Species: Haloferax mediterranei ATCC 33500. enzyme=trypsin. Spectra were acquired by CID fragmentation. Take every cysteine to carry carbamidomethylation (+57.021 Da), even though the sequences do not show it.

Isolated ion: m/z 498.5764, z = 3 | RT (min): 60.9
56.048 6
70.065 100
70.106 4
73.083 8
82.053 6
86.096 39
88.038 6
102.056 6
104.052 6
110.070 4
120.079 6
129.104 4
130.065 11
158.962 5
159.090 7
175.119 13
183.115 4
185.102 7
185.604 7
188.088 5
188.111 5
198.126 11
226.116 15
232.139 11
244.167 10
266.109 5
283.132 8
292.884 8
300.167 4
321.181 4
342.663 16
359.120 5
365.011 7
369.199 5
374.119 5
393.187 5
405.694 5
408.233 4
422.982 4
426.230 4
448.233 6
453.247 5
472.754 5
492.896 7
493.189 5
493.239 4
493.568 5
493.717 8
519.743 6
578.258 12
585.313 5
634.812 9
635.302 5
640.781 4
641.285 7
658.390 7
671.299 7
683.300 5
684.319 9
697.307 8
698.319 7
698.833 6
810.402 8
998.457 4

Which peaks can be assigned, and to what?
m/z 175.119: y1 +R
m/z 232.139: y2 +G
m/z 369.199: y3 +H
m/z 185.102: y3(2+)
m/z 684.319: y5 +WE
m/z 342.663: y5(2+)
m/z 578.258: y9(2+)
m/z 634.812: y10(2+) +I
m/z 698.833: y11(2+) +Q
m/z 226.116: b2 +PQ
m/z 453.247: b4 +IN
m/z 697.307: b6 +ED
m/z 810.402: b7 +I
m/z 198.126: a2
m/z 492.896: precursor-NH3(3+)
m/z 359.120: internal NED
m/z 70.065: immonium P
m/z 86.096: immonium L/I
m/z 88.038: immonium D
m/z 102.056: immonium E
m/z 110.070: immonium H
m/z 159.090: immonium W

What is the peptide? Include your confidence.
PQINEDIWEHGR - 99%

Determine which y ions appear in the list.
y1, y2, y3, y5, y9, y10 and y11.

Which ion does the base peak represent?
The peak at m/z 70.065 is immonium P: the immonium ion of proline.